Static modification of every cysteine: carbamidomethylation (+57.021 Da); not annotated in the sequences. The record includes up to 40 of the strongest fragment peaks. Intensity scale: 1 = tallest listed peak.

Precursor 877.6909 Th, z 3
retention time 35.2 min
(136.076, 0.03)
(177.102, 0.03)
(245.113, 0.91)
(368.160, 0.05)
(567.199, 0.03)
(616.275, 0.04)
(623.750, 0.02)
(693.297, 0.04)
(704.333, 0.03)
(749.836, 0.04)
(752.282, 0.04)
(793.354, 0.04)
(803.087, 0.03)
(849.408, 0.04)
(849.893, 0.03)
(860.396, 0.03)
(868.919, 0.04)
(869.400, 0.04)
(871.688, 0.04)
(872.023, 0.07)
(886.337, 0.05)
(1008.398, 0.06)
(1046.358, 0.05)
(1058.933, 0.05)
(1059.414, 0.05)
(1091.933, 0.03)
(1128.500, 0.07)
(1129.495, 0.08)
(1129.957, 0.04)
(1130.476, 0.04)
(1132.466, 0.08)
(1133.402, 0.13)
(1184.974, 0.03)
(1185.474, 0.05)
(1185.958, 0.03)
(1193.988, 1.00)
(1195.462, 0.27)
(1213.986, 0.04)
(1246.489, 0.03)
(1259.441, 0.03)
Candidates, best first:
1. GFYFTPKGDDPCLSCTCHGGEPE (confidence 90%)
Modified residues: only the fixed ones
Observed mass: 2630.051 Da
Explained peaks: {"245.113": "y2+", "886.337": "y8+", "1046.358": "y9+", "1133.402": "y10+", "567.199": "y10++", "1246.489": "y11+", "623.750": "y11++", "752.282": "y13++", "1008.398": "y18++", "1058.933": "y19++", "1132.466": "y20++", "1213.986": "y21++", "368.160": "b3+", "616.275": "b5+", "1128.500": "b10+", "693.297": "b12++", "749.836": "b13++", "793.354": "b14++", "1193.988": "b21++", "1091.933": "b19-H2O++", "1184.974": "b21-H2O++", "1185.474": "b21-NH3++", "177.102": "a2+", "871.688": "precursor-H2O+++", "872.023": "precursor-NH3+++", "136.076": "imm. Y", "1129.495": "b10+ isotope"}

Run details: Conditions of this sample: run type: standard. Precursors were fragmented using HCD. Origin: chemical peptide synthesis.